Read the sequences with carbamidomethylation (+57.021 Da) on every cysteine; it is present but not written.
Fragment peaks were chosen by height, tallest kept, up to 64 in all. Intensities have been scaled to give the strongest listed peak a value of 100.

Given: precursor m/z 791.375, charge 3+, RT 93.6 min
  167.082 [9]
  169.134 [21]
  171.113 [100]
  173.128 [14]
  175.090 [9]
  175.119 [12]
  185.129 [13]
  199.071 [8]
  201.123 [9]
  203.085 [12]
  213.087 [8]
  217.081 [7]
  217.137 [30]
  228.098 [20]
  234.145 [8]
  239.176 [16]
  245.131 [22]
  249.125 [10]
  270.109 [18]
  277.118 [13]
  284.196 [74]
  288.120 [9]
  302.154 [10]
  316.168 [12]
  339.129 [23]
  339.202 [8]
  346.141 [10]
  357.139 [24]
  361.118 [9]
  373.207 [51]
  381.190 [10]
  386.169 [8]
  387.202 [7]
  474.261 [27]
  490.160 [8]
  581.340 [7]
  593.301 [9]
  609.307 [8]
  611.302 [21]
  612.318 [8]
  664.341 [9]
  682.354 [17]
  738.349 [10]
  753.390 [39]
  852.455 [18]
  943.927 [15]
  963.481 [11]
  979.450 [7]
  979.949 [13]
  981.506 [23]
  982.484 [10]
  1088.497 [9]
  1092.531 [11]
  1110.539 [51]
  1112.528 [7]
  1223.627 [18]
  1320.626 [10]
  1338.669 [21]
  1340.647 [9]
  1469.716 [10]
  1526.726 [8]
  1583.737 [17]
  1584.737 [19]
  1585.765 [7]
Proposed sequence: VALMASSEGGMDIEEVAAHTPEK
Estimated probability: 0.99
Chemical formula: C99H162N26O37S2 | Explained intensity: 67% | Source protein: Succinate--CoA ligase [ADP-forming] subunit beta (sucC, Q1LR71) | Precursor neutral mass: 2371.103 Da | Stretches of unproven order: V1-A2, S6-E8, A18-H19, P21-K23
Matched peaks: b2 at 171.113; int. MA-CO at 175.090; int. AL at 185.129; int. SE-H2O at 199.071; int. MA at 203.085; int. SE at 217.081; int. LM-CO at 217.137; int. LM at 245.131; b3 at 284.196; int. ALM at 316.168; int. GGMD at 361.118; y3 at 373.207; int. AAHT at 381.190; y4 at 474.261; y5-H2O at 593.301; y11++ at 612.318; y6-H2O at 664.341; y6 at 682.354; y7 at 753.390; y8 at 852.455; y18++ at 943.927; y9-H2O at 963.481; y19++ at 979.450; y19++ isotope at 979.949; y9 at 981.506; y10-H2O at 1092.531; y10 at 1110.539; y11 at 1223.627; y12-H2O at 1320.626; y12 at 1338.669; y13 at 1469.716; y14 at 1526.726; y15 at 1583.737; y15 isotope at 1584.737

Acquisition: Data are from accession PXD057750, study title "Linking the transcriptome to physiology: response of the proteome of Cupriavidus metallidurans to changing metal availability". The biological material was derived from Cupriavidus metallidurans CH34. The digesting enzyme was trypsin. Which instrument and fragmentation? Orbitrap Exploris 480 and HCD.